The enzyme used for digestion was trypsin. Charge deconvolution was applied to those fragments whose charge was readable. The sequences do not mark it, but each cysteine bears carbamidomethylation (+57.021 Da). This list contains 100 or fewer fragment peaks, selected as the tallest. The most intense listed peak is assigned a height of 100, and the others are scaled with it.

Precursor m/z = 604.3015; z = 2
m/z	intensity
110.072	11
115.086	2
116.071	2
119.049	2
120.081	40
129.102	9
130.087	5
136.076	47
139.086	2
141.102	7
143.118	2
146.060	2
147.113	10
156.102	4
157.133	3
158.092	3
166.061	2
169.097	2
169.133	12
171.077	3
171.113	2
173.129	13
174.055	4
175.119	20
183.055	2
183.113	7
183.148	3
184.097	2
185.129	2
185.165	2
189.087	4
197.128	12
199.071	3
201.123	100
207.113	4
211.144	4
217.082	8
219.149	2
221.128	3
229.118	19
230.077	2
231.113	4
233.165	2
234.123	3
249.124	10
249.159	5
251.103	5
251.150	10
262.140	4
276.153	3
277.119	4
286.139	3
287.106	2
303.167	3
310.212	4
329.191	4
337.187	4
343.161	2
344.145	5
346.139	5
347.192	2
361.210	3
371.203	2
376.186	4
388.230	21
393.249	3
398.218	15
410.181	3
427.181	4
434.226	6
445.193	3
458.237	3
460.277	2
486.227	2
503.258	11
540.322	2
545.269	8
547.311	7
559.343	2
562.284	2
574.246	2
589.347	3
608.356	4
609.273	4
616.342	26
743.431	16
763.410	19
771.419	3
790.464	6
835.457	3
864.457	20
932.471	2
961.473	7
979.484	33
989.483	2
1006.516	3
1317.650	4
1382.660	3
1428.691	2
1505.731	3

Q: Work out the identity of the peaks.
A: 175.119 y1, 388.230 y3, 503.258 y4, 616.342 y5, 763.410 y6, 864.457 y7, 979.484 y8, 229.118 b2, 344.145 b3, 445.193 b4, 158.092 y1-NH3, 371.203 y3-NH3, 486.227 y4-NH3, 961.473 y8-H2O, 427.181 b4-H2O, 574.246 b5-H2O, 201.123 a2, 189.087 int. DT-CO, 199.071 int. DT-H2O, 217.082 int. DT, 221.128 int. TF-CO, 230.077 int. DN, 231.113 int. TF-H2O, 249.124 int. TF, 343.161 int. LDN, 376.186 int. FLD, 120.081 Imm-F

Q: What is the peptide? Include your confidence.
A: DIDTFLDNVR
Conf.: 99%

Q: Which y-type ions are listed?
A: y1, y3, y4, y5, y6, y7 and y8.